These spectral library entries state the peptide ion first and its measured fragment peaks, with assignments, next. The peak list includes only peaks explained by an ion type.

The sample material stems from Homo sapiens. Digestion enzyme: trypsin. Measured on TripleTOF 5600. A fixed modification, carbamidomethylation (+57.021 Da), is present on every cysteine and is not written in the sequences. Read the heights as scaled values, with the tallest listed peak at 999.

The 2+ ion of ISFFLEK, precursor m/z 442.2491
86.096 (int. 625) imm L/I
120.079 (int. 171) imm F
129.100 (int. 42) y1-H2O
147.115 (int. 83) y1
173.128 (int. 144) a2
201.120 (int. 197) b2
258.142 (int. 152) y2-H2O
261.156 (int. 91) int FL
276.158 (int. 135) y2
330.181 (int. 66) b3-H2O
348.187 (int. 50) b3
389.237 (int. 151) y3
433.237 (int. 33) precursor-H2O^2
467.262 (int. 61) a4
495.265 (int. 42) b4
683.364 (int. 627) y5
770.395 (int. 999) y6
P(correct): 99%

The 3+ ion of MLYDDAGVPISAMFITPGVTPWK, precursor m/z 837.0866
86.098 (int. 179) imm L/I
104.054 (int. 111) imm M
120.083 (int. 205) imm F
217.137 (int. 204) a2
245.134 (int. 243) b2
298.177 (int. 239) int PIS
355.199 (int. 222) int TPGV
430.237 (int. 226) y3
500.254 (int. 222) int PISAM
531.286 (int. 158) y4
687.375 (int. 171) y6
766.426 (int. 98) y7-H2O
784.449 (int. 999) y7
847.353 (int. 111) b8-H2O
865.386 (int. 638) b8
885.484 (int. 189) y8
998.571 (int. 205) y9
1145.634 (int. 224) y10
1276.696 (int. 181) y11
1434.771 (int. 176) y13
P(correct): 99%